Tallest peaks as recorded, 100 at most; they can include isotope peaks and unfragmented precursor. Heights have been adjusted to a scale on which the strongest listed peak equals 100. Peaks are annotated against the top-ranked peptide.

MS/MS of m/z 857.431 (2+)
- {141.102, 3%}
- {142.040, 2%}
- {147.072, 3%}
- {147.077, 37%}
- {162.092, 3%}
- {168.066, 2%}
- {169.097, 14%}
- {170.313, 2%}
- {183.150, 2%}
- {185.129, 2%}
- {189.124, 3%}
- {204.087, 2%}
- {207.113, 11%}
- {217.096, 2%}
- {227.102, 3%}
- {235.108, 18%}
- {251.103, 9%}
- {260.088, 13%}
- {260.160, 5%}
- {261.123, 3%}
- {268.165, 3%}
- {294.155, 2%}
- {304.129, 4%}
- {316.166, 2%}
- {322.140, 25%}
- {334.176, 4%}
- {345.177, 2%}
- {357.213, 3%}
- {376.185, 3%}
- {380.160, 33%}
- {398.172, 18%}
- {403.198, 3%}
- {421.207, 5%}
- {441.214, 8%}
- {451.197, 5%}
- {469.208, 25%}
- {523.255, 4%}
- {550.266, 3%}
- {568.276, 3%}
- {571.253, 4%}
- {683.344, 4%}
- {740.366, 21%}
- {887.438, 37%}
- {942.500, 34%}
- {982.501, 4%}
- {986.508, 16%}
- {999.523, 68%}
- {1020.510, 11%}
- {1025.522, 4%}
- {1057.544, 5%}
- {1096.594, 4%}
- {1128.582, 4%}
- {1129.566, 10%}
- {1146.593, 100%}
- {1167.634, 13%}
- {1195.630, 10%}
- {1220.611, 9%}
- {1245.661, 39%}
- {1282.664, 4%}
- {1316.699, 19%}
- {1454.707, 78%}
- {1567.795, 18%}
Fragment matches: 147.077 = y1 +Q, 260.160 = y2 +L, 942.500 = y9, 999.523 = y10 +G, 1146.593 = y11 +F, 1245.661 = y12 +V, 1316.699 = y13 +A, 235.108 = b2 +FS, 398.172 = b3 +Y, 469.208 = b4 +A, 568.276 = b5 +V, 1025.522 = b9, 1195.630 = b11 +VA, 1282.664 = b12 +S, 1454.707 = b14 +GD, 1567.795 = b15 +L, 982.501 = y10-NH3, 1128.582 = y11-H2O, 1129.566 = y11-NH3, 217.096 = b2-H2O, 380.160 = b3-H2O, 451.197 = b4-H2O, 550.266 = b5-H2O, 207.113 = a2, 441.214 = a4, 1167.634 = a11, 251.103 = int. SY, 260.088 = int. SGD, 304.129 = int. SYA-H2O, 322.140 = int. SYA, 334.176 = int. YAV, 421.207 = int. SYAV
Top hit: FSYAVFGPRVASGDLQ, confident
PTMs: none | Elemental formula: C79H116N20O23 | Explained intensity: 78% | Cleavages seen: 11 of 15 | Source protein: Immunoglobulin superfamily member 8 (Igsf8, Q8R366) | Location: 84-99 | Species: Mus musculus | Order not fixed by the main ion series: F1-S2, P8-R9, V10-A11, G13-D14

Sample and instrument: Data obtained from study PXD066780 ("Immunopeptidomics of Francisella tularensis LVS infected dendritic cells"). Protease treatment was omitted before the peptides were measured. The peptides were measured on Q Exactive.